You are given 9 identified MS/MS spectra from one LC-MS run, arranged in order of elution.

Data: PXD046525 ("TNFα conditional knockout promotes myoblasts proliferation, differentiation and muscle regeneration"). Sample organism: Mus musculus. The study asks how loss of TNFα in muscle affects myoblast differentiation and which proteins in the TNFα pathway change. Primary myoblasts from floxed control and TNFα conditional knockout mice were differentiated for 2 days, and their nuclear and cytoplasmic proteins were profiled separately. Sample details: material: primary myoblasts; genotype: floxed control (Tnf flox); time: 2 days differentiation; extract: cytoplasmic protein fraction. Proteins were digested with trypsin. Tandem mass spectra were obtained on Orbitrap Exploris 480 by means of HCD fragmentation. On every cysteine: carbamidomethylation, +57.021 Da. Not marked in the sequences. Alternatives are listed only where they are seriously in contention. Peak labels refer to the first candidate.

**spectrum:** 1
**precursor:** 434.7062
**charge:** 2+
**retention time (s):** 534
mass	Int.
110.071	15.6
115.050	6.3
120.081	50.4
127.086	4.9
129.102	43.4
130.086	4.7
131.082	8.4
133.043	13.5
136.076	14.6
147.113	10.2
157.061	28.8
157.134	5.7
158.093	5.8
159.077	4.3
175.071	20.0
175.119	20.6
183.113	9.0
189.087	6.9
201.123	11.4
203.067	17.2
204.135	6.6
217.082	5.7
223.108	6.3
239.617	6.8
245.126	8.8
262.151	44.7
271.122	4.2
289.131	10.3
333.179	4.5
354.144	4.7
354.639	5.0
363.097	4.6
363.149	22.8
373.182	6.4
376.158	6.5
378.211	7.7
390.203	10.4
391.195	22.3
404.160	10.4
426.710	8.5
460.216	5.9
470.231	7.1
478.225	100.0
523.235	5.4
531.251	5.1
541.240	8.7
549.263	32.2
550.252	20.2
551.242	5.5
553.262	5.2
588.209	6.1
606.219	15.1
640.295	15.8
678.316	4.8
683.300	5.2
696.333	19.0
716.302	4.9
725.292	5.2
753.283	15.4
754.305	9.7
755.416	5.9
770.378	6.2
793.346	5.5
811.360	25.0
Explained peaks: y1 (147.113), y2 (204.135), y3 (333.179), y4 (390.203), y5 (553.262), y6 (640.295), y1-H2O (129.102), y1-NH3 (130.086), a2 (201.123), Y immonium (136.076)
Possible peptides: {"EVSYGEGK": "highly likely"}
Apparently also in the isolation window: SDCKDFASESR, charge 3, m/z 434.52; its peaks: y1 (175.119), b2 (203.067), y2 (262.151), b3 (363.097), y3 (391.195), y4 (478.225), y5 (549.263), b5 (606.219), y6 (696.333), b6 (753.283), y7 (811.360)

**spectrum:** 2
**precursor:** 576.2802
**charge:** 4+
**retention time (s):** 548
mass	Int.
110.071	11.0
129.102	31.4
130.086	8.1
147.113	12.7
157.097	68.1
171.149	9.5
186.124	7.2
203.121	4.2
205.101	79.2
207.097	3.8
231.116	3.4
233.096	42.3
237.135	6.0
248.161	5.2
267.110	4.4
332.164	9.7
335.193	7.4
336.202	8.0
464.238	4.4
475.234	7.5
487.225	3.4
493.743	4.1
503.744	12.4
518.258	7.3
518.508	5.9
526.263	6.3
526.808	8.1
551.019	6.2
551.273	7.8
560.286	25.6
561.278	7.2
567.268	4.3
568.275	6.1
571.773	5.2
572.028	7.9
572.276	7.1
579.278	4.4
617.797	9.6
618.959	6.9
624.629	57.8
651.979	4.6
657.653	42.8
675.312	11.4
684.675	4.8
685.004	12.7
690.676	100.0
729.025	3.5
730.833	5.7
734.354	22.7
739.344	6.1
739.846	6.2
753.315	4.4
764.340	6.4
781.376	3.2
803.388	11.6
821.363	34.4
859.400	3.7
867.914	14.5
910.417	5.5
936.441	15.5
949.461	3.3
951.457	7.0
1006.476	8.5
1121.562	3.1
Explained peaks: y1 (147.113), y2 (248.161), y3 (335.193), y4 (464.238), y7 (764.340), y8 (821.363), y9 (949.461), y9 2+ (475.234), y10 (1006.476), y10 2+ (503.744), y11 2+ (560.286), y12 2+ (617.797), y13 2+ (675.312), y14 2+ (739.344), y15 2+ (803.388), y16 2+ (867.914), y17 2+ (936.441), y17 3+ (624.629), y18 3+ (657.653), y19 3+ (690.676), y19 4+ (518.258), y20 3+ (734.354), y20 4+ (551.019), b2 (233.096), b3 (332.164), y1-H2O (129.102), y1-NH3 (130.086), y14-NH3 2+ (730.833), y16-NH3 2+ (859.400), a2 (205.101), p-H2O 4+ (571.773), p-NH3 4+ (572.028), int GK (186.124), int MV-CO (203.121), int MV (231.116), int VH (237.135), int HE (267.110), int VVH (336.202), H immonium (110.071), y19 4+ isotope (518.508), y20 4+ isotope (551.273), p-NH3 4+ isotope (572.276), y14 2+ isotope (739.846)
Possible peptides: {"TMVVHEKQDDLGKGGNEESTK": "almost certain"}

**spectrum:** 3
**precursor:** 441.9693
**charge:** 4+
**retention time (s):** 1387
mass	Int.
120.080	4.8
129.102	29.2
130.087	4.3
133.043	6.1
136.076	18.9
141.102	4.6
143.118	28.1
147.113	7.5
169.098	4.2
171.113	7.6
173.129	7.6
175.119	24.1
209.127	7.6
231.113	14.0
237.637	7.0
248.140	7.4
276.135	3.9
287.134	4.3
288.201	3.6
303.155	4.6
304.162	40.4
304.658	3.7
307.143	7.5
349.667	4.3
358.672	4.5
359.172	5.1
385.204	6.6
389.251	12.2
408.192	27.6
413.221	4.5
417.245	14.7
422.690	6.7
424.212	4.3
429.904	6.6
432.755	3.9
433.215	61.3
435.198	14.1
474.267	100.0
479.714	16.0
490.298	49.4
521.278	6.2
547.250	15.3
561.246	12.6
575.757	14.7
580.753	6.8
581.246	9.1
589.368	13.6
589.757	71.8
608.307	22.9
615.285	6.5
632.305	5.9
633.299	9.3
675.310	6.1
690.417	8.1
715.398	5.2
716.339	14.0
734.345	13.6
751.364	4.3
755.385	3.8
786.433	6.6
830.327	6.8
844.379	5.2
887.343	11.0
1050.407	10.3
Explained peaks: y1 (175.119), y2 (304.162), y3 (417.245), y3 2+ (209.127), y4 (474.267), y4 2+ (237.637), b7 (844.379), b7 2+ (422.690), b9 2+ (479.714), b10 2+ (561.246), b11 2+ (589.757), y2-NH3 (287.134), b11-H2O 2+ (580.753), b11-NH3 2+ (581.246), int GL-CO (143.118), int GL (171.113), C(cam) immonium (133.043), Y immonium (136.076)
Possible peptides: {"KYGTCPHGGYGLGLER": "almost certain"}

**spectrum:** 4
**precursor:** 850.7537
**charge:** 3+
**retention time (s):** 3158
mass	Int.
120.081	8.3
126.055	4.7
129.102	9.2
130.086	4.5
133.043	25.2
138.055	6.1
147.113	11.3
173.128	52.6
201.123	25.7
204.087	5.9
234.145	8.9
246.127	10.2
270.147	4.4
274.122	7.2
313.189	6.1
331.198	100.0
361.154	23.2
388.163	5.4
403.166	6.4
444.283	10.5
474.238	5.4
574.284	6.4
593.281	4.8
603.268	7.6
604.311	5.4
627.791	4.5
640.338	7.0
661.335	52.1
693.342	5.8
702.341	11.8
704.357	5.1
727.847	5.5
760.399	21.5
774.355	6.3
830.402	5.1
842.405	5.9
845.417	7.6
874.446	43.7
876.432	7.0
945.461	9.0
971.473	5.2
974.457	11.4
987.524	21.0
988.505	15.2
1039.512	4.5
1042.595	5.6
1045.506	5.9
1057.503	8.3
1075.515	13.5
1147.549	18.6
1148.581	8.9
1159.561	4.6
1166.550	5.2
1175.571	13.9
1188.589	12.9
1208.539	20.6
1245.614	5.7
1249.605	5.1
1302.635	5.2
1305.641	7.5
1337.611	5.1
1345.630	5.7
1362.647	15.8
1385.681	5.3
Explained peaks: y1 (147.113), y2 (234.145), y3 (331.198), y4 (444.283), y5 (604.311), y6 (661.335), y7 (760.399), y8 (874.446), y9 (987.524), y10 (1147.549), y10 2+ (574.284), y12 (1305.641), y13 (1362.647), y21 2+ (1175.571), b2 (201.123), b3 (361.154), b4 (474.238), b7 (845.417), b8 (974.457), b9 (1075.515), b10 (1188.589), b11 (1245.614), b12 (1302.635), b13 2+ (702.341), b17 2+ (945.461), y1-H2O (129.102), y1-NH3 (130.086), y3-H2O (313.189), y13-NH3 (1345.630), y21-H2O 2+ (1166.550), b9-H2O (1057.503), b13-H2O (1385.681), b13-H2O 2+ (693.342), a2 (173.128), int CI-CO (246.127), int CI (274.122), int CLN (388.163), int CIE (403.166), C(cam) immonium (133.043)
Possible peptides: {"TVCIEKNETLGGTCLNVGCIPSK": "almost certain"}

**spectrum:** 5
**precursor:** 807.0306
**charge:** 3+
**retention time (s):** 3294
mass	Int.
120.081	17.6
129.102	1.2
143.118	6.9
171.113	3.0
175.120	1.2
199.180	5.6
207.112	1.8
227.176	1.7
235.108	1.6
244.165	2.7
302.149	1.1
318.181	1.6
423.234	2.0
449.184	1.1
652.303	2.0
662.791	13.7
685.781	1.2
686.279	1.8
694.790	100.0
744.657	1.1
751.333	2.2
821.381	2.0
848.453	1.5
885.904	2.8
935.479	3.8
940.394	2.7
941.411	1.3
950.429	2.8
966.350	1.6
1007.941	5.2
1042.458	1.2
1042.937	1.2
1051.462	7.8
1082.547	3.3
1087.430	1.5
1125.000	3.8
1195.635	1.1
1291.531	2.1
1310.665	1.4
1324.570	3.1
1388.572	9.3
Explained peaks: y2 (244.165), y8 (848.453), y9 (935.479), y10 (1082.547), y11 (1195.635), y12 (1310.665), y15 2+ (821.381), y16 2+ (885.904), y17 2+ (950.429), y18 2+ (1007.941), y19 2+ (1051.462), y20 2+ (1125.000), b2 (171.113), b3 (318.181), y1-H2O (129.102), y17-H2O 2+ (941.411), y19-H2O 2+ (1042.458), y19-NH3 2+ (1042.937), a2 (143.118), F immonium (120.081)
Possible peptides: {"GLFSDEEDSEDLFSSQSSSKPK": "almost certain"}
Apparently also in the isolation window: IIPGFM[+15.9949]CQGGDFTR, charge 2, m/z 807.87; its peaks: y1 (175.120), b2 (227.176), y3 (423.234), y6 (652.303), y8 (940.394), y9 (1087.430), y12 (1388.572)

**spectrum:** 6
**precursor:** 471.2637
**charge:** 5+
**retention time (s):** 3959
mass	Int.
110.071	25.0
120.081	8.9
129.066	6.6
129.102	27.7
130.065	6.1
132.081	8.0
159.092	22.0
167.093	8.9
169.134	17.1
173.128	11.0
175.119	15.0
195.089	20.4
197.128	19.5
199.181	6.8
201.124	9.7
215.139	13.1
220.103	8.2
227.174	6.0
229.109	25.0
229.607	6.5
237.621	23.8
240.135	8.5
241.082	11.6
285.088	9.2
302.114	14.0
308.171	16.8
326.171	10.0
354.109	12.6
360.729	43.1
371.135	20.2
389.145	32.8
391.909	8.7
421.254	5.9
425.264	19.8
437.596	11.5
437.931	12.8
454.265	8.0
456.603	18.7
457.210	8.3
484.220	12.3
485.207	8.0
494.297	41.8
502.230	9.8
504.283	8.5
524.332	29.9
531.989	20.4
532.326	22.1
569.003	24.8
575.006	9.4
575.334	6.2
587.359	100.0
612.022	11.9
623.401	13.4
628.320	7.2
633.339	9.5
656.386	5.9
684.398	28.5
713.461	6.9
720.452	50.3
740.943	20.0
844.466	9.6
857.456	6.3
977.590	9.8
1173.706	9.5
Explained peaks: y1 (175.119), y3 (425.264), y4 (524.332), y5 (623.401), y6 (720.452), y6 2+ (360.729), y8 (977.590), y10 (1173.706), y10 2+ (587.359), y10 3+ (391.909), y11 3+ (437.596), y12 2+ (684.398), y12 3+ (456.603), y13 2+ (740.943), y13 3+ (494.297), y14 3+ (531.989), y15 3+ (575.006), b2 (302.114), b3 (389.145), b4 (502.230), b3-H2O (371.135), b4-H2O (484.220), int GH-CO (167.093), int PV-CO (169.134), int SI-CO (173.128), int GH (195.089), int PV (197.128), int LL-CO (199.181), int SI (201.124), int LL (227.174), int LGH (308.171), int PVE (326.171), int LLGH (421.254), int PVEK (454.265), H immonium (110.071), W immonium (159.092), y11 3+ isotope (437.931), y14 3+ isotope (532.326)
Possible peptides: {"WDSIQELLGHPVEKPVVLHR": "almost certain"}

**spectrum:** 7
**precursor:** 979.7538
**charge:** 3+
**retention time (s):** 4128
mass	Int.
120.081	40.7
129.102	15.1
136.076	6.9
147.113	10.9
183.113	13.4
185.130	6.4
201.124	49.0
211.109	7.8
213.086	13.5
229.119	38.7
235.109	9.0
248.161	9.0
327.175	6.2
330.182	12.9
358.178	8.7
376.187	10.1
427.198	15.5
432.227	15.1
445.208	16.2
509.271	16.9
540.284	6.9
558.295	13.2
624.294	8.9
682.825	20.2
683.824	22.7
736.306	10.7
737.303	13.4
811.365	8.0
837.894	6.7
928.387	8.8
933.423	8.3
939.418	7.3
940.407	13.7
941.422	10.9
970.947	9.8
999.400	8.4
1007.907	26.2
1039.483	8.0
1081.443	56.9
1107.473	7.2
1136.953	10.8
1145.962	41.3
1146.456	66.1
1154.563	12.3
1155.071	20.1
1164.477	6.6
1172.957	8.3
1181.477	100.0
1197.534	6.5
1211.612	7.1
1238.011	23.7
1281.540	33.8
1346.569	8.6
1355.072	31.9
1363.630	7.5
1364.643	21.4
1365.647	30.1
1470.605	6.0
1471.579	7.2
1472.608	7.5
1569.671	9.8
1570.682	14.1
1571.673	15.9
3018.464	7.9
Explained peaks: y1 (147.113), y2 (248.161), y4 (509.271), y5 (624.294), y16 2+ (1007.907), y17 2+ (1081.443), y18 2+ (1145.962), y19 2+ (1181.477), y20 2+ (1238.011), y21 2+ (1281.540), y22 2+ (1355.072), b2 (229.119), b3 (376.187), b12 (1470.605), y1-H2O (129.102), y16-NH3 2+ (999.400), y18-H2O 2+ (1136.953), y19-NH3 2+ (1172.957), y22-NH3 2+ (1346.569), b2-H2O (211.109), b3-H2O (358.178), b4-H2O (445.208), b5-H2O (558.295), a2 (201.124), int LA (185.130), int FS (235.109), F immonium (120.081), y18 2+ isotope (1146.456)
Possible peptides: {"EVFSLAEFCEEEEEERQGDDNFTK": "almost certain"}

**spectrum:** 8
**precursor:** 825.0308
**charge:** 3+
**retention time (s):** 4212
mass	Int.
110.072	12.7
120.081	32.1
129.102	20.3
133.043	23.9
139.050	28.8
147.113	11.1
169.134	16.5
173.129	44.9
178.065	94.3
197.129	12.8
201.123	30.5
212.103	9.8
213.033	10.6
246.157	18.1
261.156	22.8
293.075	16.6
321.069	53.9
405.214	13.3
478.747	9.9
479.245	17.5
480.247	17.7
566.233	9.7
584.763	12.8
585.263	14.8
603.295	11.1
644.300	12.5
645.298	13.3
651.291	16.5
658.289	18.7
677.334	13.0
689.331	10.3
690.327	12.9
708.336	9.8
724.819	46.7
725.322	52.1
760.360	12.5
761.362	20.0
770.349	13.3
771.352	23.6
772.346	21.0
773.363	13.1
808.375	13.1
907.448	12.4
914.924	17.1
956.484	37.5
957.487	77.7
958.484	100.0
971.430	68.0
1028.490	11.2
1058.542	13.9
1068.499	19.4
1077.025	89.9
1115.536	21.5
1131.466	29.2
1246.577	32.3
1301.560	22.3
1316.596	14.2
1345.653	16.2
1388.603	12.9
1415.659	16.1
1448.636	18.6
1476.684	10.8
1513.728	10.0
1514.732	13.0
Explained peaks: y1 (147.113), y10 (1115.536), y11 (1246.577), y12 (1345.653), y13 (1476.684), y17 2+ (914.924), y19 2+ (1028.490), y20 2+ (1077.025), b2 (321.069), y1-H2O (129.102), y20-NH3 2+ (1068.499), a1 (133.043), a2 (293.075), H immonium (110.072), F immonium (120.081)
Possible peptides: {"CCPNLTGGHMVMGDSFNTSLFK": "highly likely"}

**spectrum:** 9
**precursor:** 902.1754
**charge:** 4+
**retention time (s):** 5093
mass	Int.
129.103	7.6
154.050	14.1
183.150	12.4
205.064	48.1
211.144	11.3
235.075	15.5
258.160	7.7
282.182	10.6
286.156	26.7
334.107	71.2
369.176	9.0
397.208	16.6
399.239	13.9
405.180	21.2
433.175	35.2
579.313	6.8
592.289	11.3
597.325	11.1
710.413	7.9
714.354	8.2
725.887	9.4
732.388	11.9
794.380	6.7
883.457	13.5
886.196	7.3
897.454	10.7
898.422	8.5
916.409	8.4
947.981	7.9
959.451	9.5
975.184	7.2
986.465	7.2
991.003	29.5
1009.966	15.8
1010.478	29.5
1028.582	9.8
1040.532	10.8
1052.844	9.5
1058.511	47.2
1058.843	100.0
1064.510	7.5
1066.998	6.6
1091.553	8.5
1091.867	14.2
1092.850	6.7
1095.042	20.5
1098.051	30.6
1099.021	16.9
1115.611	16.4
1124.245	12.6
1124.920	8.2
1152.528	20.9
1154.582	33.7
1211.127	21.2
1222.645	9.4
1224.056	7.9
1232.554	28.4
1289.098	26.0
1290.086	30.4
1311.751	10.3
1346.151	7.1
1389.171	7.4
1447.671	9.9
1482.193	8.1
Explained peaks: y7 (732.388), y17 2+ (959.451), y18 2+ (1009.966), y22 2+ (1232.554), y23 2+ (1289.098), y27 2+ (1482.193), y29 3+ (1058.511), b2 (205.064), b3 (334.107), b4 (433.175), b7 (714.354), b9 (916.409), y1-H2O (129.103), b4-CH4SO (369.176), b6-CH4SO (579.313), a4 (405.180), int PLA (282.182), int PLAD (397.208), int PLADSI (597.325), y29 3+ isotope (1058.843)
Possible peptides: {"M[+15.9949]GEVPLADSILCDGLTDAFHNYHMGITAENVAK": "highly likely"}